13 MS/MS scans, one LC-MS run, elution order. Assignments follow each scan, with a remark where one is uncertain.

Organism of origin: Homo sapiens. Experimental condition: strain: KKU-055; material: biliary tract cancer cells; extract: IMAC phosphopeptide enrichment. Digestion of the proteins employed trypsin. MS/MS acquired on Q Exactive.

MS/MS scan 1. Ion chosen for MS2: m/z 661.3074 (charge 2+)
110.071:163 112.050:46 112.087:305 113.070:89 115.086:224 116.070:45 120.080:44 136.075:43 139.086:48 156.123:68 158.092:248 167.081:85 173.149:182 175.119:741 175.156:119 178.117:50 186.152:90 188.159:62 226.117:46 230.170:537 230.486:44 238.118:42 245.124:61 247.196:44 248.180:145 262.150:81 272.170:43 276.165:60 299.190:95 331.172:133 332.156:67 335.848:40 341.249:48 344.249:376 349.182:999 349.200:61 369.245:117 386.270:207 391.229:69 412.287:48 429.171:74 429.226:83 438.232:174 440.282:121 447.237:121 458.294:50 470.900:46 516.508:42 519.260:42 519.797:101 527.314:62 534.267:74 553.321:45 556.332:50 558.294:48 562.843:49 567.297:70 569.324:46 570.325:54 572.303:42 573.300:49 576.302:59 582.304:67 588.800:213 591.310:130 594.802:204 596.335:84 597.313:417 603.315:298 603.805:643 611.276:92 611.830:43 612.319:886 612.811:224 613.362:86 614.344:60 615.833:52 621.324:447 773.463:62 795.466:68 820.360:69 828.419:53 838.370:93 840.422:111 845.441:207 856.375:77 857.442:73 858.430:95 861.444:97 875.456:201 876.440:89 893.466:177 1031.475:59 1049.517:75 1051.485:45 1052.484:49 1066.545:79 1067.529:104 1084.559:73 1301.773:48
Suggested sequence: [TMT6plex]-RASS[Phospho]FDSSR - highly likely; or [TMT6plex]-RAS[Phospho]SFDSSR - less likely
Modified residues: a TMT 6/10/11-plex tag on the N-terminus and phosphorylation on S4; Order not shown by the fragments: A2-S4, F5-D6
Identified fragments (best match):
112.087	Imm-R-NH3
120.080	Imm-F
158.092	y1-NH3
175.119	y1
230.170	tag ion
245.124	y2-NH3
262.150	y2
331.172	y3-H2O
332.156	y3-NH3
349.182	y3
386.270	b1
438.232	b6-H3PO4^2+
440.282	b2-NH3
527.314	b3-NH3
611.276	y5
612.319	precursor-H3PO4^2+
613.362	b4-H3PO4
838.370	y8-H3PO4
875.456	b6-H3PO4
1049.517	b8-H3PO4

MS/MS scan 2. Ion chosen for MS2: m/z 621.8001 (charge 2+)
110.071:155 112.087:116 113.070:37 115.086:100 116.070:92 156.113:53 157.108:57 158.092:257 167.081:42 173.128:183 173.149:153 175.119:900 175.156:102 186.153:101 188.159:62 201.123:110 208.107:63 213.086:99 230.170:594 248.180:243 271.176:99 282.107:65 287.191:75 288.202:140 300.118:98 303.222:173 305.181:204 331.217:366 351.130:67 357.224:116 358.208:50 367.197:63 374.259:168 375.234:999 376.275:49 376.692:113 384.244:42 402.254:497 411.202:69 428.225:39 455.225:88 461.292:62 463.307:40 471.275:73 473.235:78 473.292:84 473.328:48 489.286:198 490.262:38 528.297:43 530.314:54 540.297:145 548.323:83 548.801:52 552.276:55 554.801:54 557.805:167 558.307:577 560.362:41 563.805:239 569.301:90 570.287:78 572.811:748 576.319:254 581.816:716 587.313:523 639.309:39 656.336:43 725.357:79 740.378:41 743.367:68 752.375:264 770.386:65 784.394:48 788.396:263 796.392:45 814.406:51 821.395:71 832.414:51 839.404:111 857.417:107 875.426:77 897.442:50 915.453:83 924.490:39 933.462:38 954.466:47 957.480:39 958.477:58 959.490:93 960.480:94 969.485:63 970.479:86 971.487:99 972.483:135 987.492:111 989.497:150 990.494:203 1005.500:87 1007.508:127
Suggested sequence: [TMT6plex]-TASS[Phospho]PDSLR - almost certain
Modified residues: a TMT 6/10/11-plex tag on the N-terminus and phosphorylation on S4; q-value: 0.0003; Order not shown by the fragments: none
Identified fragments:
112.087	Imm-R-NH3
157.108	y1-H2O
158.092	y1-NH3
173.128	int. SL-CO
175.119	y1
201.123	int. SL
213.086	int. PD
230.170	tag ion
271.176	y2-NH3
282.107	int. PDS-H2O
288.202	y2
300.118	int. PDS
303.222	a1
331.217	b1
357.224	y3-H2O
358.208	y3-NH3
374.259	a2
375.234	y3
384.244	b2-H2O
402.254	b2
461.292	a3
471.275	b3-H2O
473.235	y4-NH3
489.286	b3
490.262	y4
558.307	b4-H3PO4
569.301	y5-H2O
570.287	y5-NH3
572.811	precursor-H3PO4^2+
587.313	y5
656.336	y6-H3PO4
743.367	y7-H3PO4
770.386	b6-H3PO4
814.406	y8-H3PO4
857.417	b7-H3PO4

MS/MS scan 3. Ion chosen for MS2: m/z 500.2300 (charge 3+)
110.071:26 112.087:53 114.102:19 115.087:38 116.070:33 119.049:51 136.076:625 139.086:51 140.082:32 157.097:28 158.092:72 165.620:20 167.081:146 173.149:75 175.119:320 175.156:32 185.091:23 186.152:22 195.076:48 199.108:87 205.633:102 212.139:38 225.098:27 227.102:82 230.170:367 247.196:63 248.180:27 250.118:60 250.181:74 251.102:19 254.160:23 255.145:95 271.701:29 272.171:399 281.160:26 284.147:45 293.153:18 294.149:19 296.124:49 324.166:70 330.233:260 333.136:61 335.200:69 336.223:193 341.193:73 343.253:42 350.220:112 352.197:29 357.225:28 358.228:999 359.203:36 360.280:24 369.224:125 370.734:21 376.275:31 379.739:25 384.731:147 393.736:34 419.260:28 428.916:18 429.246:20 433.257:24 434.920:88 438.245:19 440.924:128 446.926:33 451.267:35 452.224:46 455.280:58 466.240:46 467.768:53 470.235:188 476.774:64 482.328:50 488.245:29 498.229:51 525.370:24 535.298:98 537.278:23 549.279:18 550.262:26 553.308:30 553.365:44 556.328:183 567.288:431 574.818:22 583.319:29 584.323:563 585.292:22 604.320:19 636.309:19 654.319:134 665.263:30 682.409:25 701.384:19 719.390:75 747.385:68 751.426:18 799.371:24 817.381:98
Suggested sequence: [TMT6plex]-QPEYSPES[Phospho]PR - almost certain
Modified residues: a TMT 6/10/11-plex tag on the N-terminus and phosphorylation on S8; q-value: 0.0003; Order not shown by the fragments: P6-S8
Identified fragments:
112.087	Imm-R-NH3
136.076	Imm-Y
157.097	int. SP-CO
158.092	y1-NH3
167.081	int. SP-H2O
175.119	y1
185.091	int. SP
199.108	int. PE-CO
227.102	int. PE
230.170	tag ion
251.102	int. YS
254.160	y2-H2O
255.145	y2-NH3
272.171	y2
284.147	y5-H3PO4^2+
330.233	a1
333.136	y5^2+
341.193	y3-H3PO4
358.228	b1
455.280	b2
470.235	y4-H3PO4
556.328	a3
584.323	b3
654.319	y6-H3PO4
665.263	y5
719.390	a4
747.385	b4

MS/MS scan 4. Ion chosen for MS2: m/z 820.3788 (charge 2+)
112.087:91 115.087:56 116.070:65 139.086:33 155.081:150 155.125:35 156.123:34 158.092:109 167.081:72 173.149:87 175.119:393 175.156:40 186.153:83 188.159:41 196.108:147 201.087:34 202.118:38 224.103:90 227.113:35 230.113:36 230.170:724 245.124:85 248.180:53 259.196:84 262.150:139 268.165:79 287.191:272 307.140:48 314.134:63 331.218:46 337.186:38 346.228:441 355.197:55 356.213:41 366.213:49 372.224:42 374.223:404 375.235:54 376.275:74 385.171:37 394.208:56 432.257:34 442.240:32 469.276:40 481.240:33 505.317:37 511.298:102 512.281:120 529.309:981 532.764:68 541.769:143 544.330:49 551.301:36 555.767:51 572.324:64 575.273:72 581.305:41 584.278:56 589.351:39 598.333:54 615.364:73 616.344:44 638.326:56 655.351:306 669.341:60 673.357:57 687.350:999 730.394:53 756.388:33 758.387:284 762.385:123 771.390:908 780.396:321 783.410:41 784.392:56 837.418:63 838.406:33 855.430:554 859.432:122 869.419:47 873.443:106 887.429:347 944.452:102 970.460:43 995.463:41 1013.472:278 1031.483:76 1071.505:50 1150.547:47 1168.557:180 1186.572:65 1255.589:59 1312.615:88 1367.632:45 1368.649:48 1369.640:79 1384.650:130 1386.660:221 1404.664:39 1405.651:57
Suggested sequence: [TMT6plex]-GSPTDAEGS[Phospho]PGLSR - almost certain
Modified residues: a TMT 6/10/11-plex tag on the N-terminus and phosphorylation on S9; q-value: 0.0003; Order not shown by the fragments: P3-T4
Identified fragments:
112.087	Imm-R-NH3
155.081	int. PG
158.092	y1-NH3
175.119	y1
201.087	int. AE
230.170	tag ion
245.124	y2-NH3
259.196	a1
262.150	y2
268.165	int. PGL
287.191	b1
314.134	int. PTD
346.228	a2
355.197	int. PGLS
356.213	b2-H2O
374.223	b2
375.235	y3
385.171	int. PTDA
432.257	y4
511.298	y5-H2O
512.281	y5-NH3
529.309	y5
544.330	a4
572.324	b4
598.333	y6-H3PO4
655.351	y7-H3PO4
669.341	b5-H2O
687.350	b5
730.394	a6
758.387	b6
771.390	precursor-H3PO4^2+
784.392	y8-H3PO4
855.430	y9-H3PO4
859.432	a7
869.419	b7-H2O
887.429	b7
944.452	b8
970.460	y10-H3PO4
1013.472	b9-H3PO4
1071.505	y11-H3PO4
1168.557	y12-H3PO4
1255.589	y13-H3PO4

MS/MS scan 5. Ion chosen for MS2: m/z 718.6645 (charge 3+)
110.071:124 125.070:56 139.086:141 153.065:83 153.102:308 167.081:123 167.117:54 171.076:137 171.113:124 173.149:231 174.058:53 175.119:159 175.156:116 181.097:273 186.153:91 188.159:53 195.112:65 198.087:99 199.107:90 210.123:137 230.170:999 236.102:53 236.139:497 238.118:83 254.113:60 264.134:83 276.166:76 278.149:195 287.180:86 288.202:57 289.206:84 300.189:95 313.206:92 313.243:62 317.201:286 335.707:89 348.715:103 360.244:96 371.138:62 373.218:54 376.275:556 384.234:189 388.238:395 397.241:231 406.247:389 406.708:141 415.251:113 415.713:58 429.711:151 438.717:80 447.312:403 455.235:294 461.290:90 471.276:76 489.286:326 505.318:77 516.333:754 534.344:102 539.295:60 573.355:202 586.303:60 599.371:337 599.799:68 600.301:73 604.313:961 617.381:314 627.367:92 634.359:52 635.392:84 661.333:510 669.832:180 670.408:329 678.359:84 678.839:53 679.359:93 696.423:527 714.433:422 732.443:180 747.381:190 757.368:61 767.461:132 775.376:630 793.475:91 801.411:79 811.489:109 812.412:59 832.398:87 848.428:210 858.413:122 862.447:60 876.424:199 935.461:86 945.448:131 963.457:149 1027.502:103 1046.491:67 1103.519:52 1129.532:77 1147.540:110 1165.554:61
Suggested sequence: [TMT6plex]-SATDGNTSTT[Phospho]PPTS[Phospho]AK[TMT6plex] - about even; or [TMT6plex]-SATDGNTSTT[Phospho]PPT[Phospho]SAK[TMT6plex] - less likely; or [TMT6plex]-SATDGNTST[Phospho]TPPTS[Phospho]AK[TMT6plex] - less likely; or [TMT6plex]-SATDGNTST[Phospho]TPPT[Phospho]SAK[TMT6plex] - less likely
Identified fragments (best match):
167.117	int. PP-CO
171.113	int. PT-CO
181.097	int. PT-H2O
195.112	int. PP
199.107	int. PT
230.170	tag ion
289.206	a1
317.201	b1
360.244	a2
376.275	y1
388.238	b2
406.247	y6-H3PO4^2+
406.708	y5^2+
447.312	y2
455.235	y6^2+
461.290	a3
471.276	b3-H2O
489.286	b3
516.333	y3-H3PO4
586.303	b4-H2O
604.313	b4
617.381	y4-H3PO4
661.333	b5
714.433	y5-H3PO4
747.381	a6
757.368	b6-H2O
775.376	b6
811.489	y6-H3PO4
812.412	y5
848.428	a7
858.413	b7-H2O
876.424	b7
935.461	a8
945.448	b8-H2O
963.457	b8
1046.491	b9-H2O
1147.540	b10-H3PO4

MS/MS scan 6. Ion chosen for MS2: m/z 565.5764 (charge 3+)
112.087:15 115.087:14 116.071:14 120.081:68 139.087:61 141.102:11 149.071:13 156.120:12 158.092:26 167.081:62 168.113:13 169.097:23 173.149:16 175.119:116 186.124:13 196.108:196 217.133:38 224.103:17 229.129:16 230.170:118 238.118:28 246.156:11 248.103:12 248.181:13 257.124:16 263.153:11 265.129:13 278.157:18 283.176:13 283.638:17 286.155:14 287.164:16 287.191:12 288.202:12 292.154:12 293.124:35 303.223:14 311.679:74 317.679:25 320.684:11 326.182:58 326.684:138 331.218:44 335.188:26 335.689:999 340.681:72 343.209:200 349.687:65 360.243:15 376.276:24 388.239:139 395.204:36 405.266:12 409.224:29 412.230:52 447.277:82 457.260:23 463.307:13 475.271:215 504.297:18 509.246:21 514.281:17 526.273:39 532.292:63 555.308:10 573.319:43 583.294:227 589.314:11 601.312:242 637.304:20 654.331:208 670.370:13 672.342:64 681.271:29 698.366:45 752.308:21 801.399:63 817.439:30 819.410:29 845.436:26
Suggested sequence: [TMT6plex]-TGSGS[Phospho]PFAGNS[Phospho]PAR - almost certain
Modified residues: a TMT 6/10/11-plex tag on the N-terminus, phosphorylation on S5 and phosphorylation on S11; Order not shown by the fragments: S5-F7, G9-S11
Identified fragments:
112.087	Imm-R-NH3
120.081	Imm-F
141.102	int. PA-CO
158.092	y1-NH3
169.097	int. PA
175.119	y1
229.129	y2-NH3
230.170	tag ion
246.156	y2
292.154	y6-H3PO4^2+
303.223	a1
326.182	y3-NH3
331.218	b1
343.209	y3
360.243	a2
388.239	b2
412.230	y4-H3PO4
447.277	a3
457.260	b3-H2O
475.271	b3
504.297	a4
514.281	b4-H2O
526.273	y5-H3PO4
532.292	b4
583.294	y6-H3PO4
601.312	b5-H3PO4
654.331	y7-H3PO4
681.271	y6
698.366	b6-H3PO4
752.308	y7
801.399	y8-H3PO4
845.436	b7-H3PO4

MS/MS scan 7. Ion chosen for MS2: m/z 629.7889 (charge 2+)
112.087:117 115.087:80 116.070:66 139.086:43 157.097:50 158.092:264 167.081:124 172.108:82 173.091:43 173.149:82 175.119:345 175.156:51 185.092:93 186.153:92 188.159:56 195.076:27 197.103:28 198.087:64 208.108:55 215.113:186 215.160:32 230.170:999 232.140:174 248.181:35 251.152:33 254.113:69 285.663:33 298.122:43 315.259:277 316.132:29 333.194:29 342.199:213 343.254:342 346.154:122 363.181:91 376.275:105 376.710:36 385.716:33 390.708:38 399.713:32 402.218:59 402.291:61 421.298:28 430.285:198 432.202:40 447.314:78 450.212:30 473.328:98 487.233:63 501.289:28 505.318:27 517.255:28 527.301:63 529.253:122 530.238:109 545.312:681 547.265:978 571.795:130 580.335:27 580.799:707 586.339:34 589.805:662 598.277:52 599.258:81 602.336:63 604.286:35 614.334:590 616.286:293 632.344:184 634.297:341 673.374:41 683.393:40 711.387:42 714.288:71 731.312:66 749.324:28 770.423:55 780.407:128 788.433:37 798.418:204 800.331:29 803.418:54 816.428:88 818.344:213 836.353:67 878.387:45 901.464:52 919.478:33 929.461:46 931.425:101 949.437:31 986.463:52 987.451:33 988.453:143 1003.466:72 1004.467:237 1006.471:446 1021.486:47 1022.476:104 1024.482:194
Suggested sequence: [TMT6plex]-LSDS[Phospho]PSMGR - almost certain
Modified residues: a TMT 6/10/11-plex tag on the N-terminus and phosphorylation on S4; Order not shown by the fragments: none
Identified fragments:
112.087	Imm-R-NH3
157.097	int. PS-CO
158.092	y1-NH3
167.081	int. PS-H2O
175.119	y1
185.092	int. PS
215.113	y2-NH3
230.170	tag ion
232.140	y2
298.122	int. PSM-H2O
315.259	a1
316.132	int. PSM
343.254	b1
346.154	y3-NH3
363.181	y3
402.291	a2
430.285	b2
432.202	y4-H2O
450.212	y4
527.301	b3-H2O
529.253	y5-H2O
530.238	y5-NH3
545.312	b3
547.265	y5
580.799	precursor-H3PO4^2+
614.334	b4-H3PO4
616.286	y6-H3PO4
711.387	b5-H3PO4
731.312	y7-H3PO4
798.418	b6-H3PO4
818.344	y8-H3PO4
878.387	b6-H2O
929.461	b7-H3PO4

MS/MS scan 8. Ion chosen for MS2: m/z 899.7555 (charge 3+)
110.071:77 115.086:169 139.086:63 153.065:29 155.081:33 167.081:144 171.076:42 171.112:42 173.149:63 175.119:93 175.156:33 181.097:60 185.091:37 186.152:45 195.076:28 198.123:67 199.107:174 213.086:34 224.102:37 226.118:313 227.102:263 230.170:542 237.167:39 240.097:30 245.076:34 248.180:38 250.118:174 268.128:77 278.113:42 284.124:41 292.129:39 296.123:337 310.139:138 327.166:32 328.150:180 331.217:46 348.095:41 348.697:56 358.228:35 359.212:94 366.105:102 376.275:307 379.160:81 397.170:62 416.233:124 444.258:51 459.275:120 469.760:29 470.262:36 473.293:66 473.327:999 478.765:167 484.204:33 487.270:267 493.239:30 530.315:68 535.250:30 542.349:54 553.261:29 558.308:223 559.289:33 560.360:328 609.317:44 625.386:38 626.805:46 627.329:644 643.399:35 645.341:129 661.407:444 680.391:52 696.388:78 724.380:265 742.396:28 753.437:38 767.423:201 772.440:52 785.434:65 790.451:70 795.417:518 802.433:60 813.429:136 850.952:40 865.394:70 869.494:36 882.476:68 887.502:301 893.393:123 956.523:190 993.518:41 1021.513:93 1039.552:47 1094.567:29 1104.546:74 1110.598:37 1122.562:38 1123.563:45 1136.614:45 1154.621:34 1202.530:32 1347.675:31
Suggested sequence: [TMT6plex]-EGAASPAPET[Phospho]PQPTS[Phospho]PETSPK[TMT6plex] - highly likely; or [TMT6plex]-EGAAS[Phospho]PAPETPQPTS[Phospho]PETSPK[TMT6plex] - less likely
Modified residues: a TMT 6/10/11-plex tag on the N-terminus, phosphorylation on T10, phosphorylation on S15 and a TMT 6/10/11-plex tag on K21; Order not shown by the fragments: P8-Q12, P13-S15
Identified fragments (best match):
167.081	int. SP-H2O
171.112	int. PT-CO
181.097	int. PT-H2O
185.091	int. SP
198.123	int. PQ-CO
199.107	int. PT
226.118	int. PQ
227.102	int. PE
230.170	tag ion
237.167	y2^2+
310.139	int. PET-H2O
327.166	int. QPT
328.150	int. PET
331.217	a1
348.095	int. PTS[Phospho]-H2O
359.212	b1
366.105	int. PTS[Phospho]
376.275	y1
416.233	b2
444.258	y6^2+
459.275	a3
473.327	y2
478.765	y7-H3PO4^2+
487.270	b3
530.315	a4
542.349	y3-H2O
558.308	b4
560.360	y3
626.805	y9^2+
627.329	b5-H2O
643.399	y4-H2O
645.341	b5
661.407	y4
724.380	b6-H2O
742.396	b6
772.440	y5-H2O
785.434	a7
790.451	y5
795.417	b7-H2O
813.429	b7
869.494	y6-H2O
887.502	y6
956.523	y7-H3PO4
1021.513	b9-H2O
1122.562	b10-H3PO4
1123.563	b10-H3PO4 iso1
1154.621	y9-H3PO4
1202.530	b10-H2O
1347.675	b12-H3PO4

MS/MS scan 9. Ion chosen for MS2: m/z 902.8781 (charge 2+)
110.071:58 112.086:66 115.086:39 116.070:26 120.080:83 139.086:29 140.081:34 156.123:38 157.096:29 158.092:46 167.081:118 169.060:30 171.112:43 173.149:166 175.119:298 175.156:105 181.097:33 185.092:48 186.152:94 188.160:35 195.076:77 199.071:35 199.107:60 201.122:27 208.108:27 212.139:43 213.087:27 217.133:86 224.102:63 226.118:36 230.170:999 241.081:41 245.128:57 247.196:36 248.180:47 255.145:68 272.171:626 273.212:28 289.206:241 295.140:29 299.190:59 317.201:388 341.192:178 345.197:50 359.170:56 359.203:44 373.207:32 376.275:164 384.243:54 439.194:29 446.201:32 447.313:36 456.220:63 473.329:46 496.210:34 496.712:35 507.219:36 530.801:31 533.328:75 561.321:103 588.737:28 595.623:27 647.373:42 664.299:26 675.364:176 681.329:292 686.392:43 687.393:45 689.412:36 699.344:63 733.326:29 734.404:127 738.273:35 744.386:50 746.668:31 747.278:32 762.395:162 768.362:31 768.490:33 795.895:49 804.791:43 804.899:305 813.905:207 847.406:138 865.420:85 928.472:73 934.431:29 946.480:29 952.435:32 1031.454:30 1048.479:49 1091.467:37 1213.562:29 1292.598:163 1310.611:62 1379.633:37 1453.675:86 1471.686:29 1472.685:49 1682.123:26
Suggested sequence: [TMT6plex]-SPFNS[Phospho]PSPQDS[Phospho]PR - more likely than not; or [TMT6plex]-SPFNSPS[Phospho]PQDS[Phospho]PR - less likely
Identified fragments (best match):
112.086	Imm-R-NH3
120.080	Imm-F
158.092	y1-NH3
175.119	y1
230.170	tag ion
255.145	y2-NH3
272.171	y2
289.206	a1
317.201	b1
341.192	y3-H3PO4
359.170	int. PFN
456.220	y4-H3PO4
533.328	a3
561.321	b3
647.373	a4
675.364	b4
681.329	y6-H3PO4
744.386	b5-H3PO4
768.362	y7-H3PO4
865.420	y8-H3PO4
928.472	b7-H3PO4

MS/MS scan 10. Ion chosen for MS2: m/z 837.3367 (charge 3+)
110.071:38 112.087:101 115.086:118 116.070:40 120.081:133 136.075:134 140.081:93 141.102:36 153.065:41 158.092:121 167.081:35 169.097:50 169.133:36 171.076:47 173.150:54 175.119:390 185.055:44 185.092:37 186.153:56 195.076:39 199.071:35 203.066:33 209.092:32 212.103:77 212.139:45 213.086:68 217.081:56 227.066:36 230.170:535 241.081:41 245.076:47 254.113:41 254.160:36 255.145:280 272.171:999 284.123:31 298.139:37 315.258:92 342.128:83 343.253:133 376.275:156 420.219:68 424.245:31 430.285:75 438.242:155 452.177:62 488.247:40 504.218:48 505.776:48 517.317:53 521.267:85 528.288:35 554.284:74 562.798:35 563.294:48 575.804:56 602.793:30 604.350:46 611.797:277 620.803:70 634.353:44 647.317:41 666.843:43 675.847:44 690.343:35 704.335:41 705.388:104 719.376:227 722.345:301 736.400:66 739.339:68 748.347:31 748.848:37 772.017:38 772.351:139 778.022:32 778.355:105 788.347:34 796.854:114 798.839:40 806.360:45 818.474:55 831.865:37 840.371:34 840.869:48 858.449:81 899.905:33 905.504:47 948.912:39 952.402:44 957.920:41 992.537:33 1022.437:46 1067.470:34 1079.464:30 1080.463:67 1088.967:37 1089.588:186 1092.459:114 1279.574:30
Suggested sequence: [TMT6plex]-LSSSDRYS[Phospho]DAS[Phospho]DDSFSEPR - almost certain
Modified residues: a TMT 6/10/11-plex tag on the N-terminus, phosphorylation on S8 and phosphorylation on S11; Order not shown by the fragments: Y7-S11, S14-F15, S16-E17
Identified fragments:
112.087	Imm-R-NH3
120.081	Imm-F
136.075	Imm-Y
158.092	y1-NH3
175.119	y1
185.055	int. SD-H2O
199.071	int. SE-H2O
203.066	int. SD
217.081	int. SE
230.170	tag ion
254.160	y2-H2O
255.145	y2-NH3
272.171	y2
315.258	a1
343.253	b1
430.285	b2
438.242	b6^2+
488.247	y4
517.317	b3
554.284	b8-H3PO4^2+
604.350	b4
611.797	b9-H3PO4^2+
647.317	b10-H3PO4^2+
704.335	y6-H2O
719.376	b5
722.345	y6
858.449	b6-NH3
952.402	y8
1092.459	y10-H3PO4

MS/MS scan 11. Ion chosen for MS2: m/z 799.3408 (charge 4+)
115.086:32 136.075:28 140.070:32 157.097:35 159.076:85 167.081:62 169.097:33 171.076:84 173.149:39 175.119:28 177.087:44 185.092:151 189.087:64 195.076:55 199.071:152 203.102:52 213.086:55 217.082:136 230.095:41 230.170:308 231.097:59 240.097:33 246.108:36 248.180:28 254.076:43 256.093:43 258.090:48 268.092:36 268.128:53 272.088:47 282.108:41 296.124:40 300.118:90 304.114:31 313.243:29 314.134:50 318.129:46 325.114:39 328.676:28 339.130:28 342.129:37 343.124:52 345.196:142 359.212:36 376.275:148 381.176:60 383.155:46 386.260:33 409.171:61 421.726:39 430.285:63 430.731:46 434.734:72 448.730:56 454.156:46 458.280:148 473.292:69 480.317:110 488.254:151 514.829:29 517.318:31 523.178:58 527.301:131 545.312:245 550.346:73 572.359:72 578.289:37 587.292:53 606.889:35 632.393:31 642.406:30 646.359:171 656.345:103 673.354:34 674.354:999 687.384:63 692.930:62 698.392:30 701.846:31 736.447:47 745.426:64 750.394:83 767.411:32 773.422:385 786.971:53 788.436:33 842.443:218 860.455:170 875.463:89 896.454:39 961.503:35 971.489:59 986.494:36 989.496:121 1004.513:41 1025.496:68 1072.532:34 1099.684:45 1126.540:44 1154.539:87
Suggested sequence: [TMT6plex]-DLSEVSET[Phospho]TESTDVK[TMT6plex]DSSEAS[Phospho]DSAS - less likely; or [TMT6plex]-DLSEVSET[Phospho]TESTDVK[TMT6plex]DSSEASDS[Phospho]AS - less likely; or [TMT6plex]-DLSEVSET[Phospho]TESTDVK[TMT6plex]DSS[Phospho]EASDSAS - less likely; or [TMT6plex]-DLSEVSET[Phospho]TESTDVK[TMT6plex]DS[Phospho]SEASDSAS - less likely
Identified fragments (best match):
159.076	y2-H2O
177.087	y2
230.170	tag ion
246.108	y3-H2O
300.118	int. TES-H2O
304.114	int. STD
318.129	int. TES
345.196	b1
430.285	a2
458.280	b2
517.318	a3
527.301	b3-H2O
545.312	b3
572.359	int. DVK[TMT6plex]
646.359	a4
656.345	b4-H2O
674.354	b4
687.384	int. DVK[TMT6plex]D
745.426	a5
773.422	b5
842.443	b6-H2O
860.455	b6
961.503	a7
971.489	b7-H2O
989.496	b7
1072.532	b8-H3PO4

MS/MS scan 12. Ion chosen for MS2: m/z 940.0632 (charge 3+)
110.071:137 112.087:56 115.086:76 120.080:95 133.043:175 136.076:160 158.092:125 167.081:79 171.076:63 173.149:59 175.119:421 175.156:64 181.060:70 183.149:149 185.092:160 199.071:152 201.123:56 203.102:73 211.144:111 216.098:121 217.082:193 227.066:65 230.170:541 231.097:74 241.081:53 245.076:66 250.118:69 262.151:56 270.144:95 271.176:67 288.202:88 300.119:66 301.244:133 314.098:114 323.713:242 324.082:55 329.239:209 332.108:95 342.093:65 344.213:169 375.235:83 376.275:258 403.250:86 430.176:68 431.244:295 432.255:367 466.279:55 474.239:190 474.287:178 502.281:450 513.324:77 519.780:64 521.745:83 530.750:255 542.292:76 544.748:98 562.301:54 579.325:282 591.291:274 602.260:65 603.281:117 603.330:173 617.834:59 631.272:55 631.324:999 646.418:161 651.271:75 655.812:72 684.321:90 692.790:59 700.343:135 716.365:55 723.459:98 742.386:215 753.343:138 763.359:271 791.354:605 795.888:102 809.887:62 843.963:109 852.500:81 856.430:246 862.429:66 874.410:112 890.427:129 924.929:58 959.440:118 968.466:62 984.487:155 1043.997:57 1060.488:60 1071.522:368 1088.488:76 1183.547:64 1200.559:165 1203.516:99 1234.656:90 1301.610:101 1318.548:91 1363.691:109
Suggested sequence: [TMT6plex]-NSAEC[Carbamidomethyl]VS[Phospho]EDDTTESQNYFGSLR - almost certain
Modified residues: a TMT 6/10/11-plex tag on the N-terminus, carbamidomethylation on C5 and phosphorylation on S7; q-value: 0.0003; Order not shown by the fragments: S7-T11
Identified fragments:
112.087	Imm-R-NH3
120.080	Imm-F
133.043	Imm-C(cam)
136.076	Imm-Y
158.092	y1-NH3
175.119	y1
185.092	int. TT-H2O
199.071	int. DT-H2O
201.123	int. SL
203.102	int. TT
216.098	int. SQ
217.082	int. DT
227.066	int. ED-H2O
230.170	tag ion
231.097	int. TE
245.076	int. ED
271.176	y2-NH3
288.202	y2
314.098	int. DDT-H2O
332.108	int. DDT
344.213	b1
375.235	y3
403.250	a2
431.244	b2
432.255	y4
474.287	a3
502.281	b3
562.301	y5-NH3
579.325	y5
603.330	a4
631.324	b4
742.386	y6
763.359	a5
791.354	b5
856.430	y7
862.429	a6
890.427	b6
959.440	b7-H3PO4
984.487	y8
1071.522	y9
1088.488	b8-H3PO4
1183.547	y10-NH3
1200.559	y10
1203.516	b9-H3PO4
1301.610	y11
1318.548	b10-H3PO4

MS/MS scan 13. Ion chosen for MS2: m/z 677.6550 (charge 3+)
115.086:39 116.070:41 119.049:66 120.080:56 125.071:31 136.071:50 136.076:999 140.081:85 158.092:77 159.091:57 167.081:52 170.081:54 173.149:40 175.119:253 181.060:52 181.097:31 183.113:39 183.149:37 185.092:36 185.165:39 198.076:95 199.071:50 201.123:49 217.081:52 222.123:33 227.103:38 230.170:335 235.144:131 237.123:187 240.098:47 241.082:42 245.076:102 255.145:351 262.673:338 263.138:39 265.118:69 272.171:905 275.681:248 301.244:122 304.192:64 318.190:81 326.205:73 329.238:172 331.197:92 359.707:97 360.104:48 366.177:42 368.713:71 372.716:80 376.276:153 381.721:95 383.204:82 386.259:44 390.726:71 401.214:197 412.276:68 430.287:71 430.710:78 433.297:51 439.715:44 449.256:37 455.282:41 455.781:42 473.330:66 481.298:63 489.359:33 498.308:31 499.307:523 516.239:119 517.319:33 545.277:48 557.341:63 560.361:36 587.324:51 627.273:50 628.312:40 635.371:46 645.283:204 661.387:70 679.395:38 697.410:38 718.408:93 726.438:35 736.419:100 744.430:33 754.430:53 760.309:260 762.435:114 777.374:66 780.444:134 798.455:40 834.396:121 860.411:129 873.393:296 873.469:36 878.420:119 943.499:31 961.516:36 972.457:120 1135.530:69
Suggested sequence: [TMT6plex]-VTS[Phospho]PTTYVLDEDEPR - highly likely; or [TMT6plex]-VTSPT[Phospho]TYVLDEDEPR - less likely
Modified residues: a TMT 6/10/11-plex tag on the N-terminus and phosphorylation on S3; Order not shown by the fragments: S3-T6
Identified fragments (best match):
136.076	Imm-Y
158.092	y1-NH3
175.119	y1
217.081	int. DE-CO
227.103	int. EP
230.170	tag ion
235.144	int. YV-CO
237.123	int. TY-CO
245.076	int. DE
255.145	y2-NH3
263.138	int. YV
265.118	int. TY
272.171	y2
301.244	a1
329.238	b1
360.104	int. DED
383.204	y3-H2O
401.214	y3
412.276	b2-H2O
430.287	b2
499.307	b3-H3PO4
516.239	y4
627.273	y5-H2O
645.283	y5
697.410	b5-H3PO4
760.309	y6
777.374	b5-H2O
798.455	b6-H3PO4
873.393	y7
878.420	b6-H2O
961.516	b7-H3PO4
972.457	y8
1135.530	y9